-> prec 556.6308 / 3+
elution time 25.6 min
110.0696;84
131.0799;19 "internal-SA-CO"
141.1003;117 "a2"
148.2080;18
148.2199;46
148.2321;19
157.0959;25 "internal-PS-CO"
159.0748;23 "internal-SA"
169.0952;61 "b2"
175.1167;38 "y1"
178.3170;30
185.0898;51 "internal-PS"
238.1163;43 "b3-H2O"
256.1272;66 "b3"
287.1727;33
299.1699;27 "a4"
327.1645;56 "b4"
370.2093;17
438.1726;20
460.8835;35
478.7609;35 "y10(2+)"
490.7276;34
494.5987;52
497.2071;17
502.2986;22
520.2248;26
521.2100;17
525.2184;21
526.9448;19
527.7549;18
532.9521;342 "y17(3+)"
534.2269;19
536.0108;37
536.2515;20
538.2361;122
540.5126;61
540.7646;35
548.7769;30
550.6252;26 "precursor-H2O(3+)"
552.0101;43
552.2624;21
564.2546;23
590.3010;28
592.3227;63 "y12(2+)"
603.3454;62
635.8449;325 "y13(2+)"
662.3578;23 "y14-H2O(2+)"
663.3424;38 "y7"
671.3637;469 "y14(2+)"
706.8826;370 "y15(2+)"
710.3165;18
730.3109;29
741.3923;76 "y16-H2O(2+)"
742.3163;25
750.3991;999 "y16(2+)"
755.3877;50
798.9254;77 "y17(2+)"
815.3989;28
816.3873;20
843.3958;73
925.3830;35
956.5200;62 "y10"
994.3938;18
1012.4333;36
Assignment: APSAASARPPVASTSAAR [very strong, 99%]
Elemental formula: C69H118N24O24 | Error: -2.7 ppm | Bond coverage: 9 of 17

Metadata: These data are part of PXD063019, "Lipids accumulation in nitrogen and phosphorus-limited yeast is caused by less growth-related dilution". The study's record names Yarrowia lipolytica and Rhodotorula toruloides. Conditions of this sample: strain: IFO0880; material: cells; method: label-free data-dependent acquisition, Orbitrap Fusion Lumos. The digest was prepared with trypsin. MS/MS fragmentation: HCD.